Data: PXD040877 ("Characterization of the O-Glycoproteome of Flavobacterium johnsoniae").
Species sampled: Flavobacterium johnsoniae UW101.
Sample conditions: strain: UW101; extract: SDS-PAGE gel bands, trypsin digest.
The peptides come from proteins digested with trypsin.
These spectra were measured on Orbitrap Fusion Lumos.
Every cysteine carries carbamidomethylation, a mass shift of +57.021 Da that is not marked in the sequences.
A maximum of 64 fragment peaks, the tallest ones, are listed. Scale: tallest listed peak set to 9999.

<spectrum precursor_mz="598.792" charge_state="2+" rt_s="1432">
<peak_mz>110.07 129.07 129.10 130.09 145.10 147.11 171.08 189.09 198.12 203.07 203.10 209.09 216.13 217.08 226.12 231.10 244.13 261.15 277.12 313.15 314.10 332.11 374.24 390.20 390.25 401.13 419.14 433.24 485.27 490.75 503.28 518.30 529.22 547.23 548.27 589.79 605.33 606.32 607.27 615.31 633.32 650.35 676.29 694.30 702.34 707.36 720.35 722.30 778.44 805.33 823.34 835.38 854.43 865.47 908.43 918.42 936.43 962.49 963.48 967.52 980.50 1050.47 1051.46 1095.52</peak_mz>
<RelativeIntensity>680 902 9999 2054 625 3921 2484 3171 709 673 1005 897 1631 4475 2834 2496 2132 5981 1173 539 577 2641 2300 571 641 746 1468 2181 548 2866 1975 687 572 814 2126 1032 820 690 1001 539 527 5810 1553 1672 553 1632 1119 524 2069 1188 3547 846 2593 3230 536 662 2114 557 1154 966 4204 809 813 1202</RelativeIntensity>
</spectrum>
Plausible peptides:
#1 TDDSKFEINK: very strong
Mods: none
Elemental formula: C51H81N13O20
Species: Flavobacterium johnsoniae
Peaks accounted for:
129.10	y1-18
130.09	y1-17
147.11	y1
189.09	a2
198.12	internal-SK-18
203.07	internal-DS
216.13	internal-SK
217.08	b2
244.13	y2-17
261.15	y2
277.12	internal-FE
314.10	b3-18
332.11	b3
374.24	y3
390.20	internal-FEI
401.13	b4-18
419.14	b4
433.24	y7(2+)
485.27	y4-18
490.75	y8(2+)
503.28	y4
518.30	internal-KFEI
529.22	b5-18
547.23	b5
548.27	y9(2+)
589.79	prec-18(2+)
633.32	y5-17
650.35	y5
676.29	b6-18
694.30	b6
778.44	y6
805.33	b7-18
823.34	b7
865.47	y7
908.43	a8
918.42	b8-18
936.43	b8
962.49	y8-18
963.48	y8-17
980.50	y8
1050.47	b9
1095.52	y9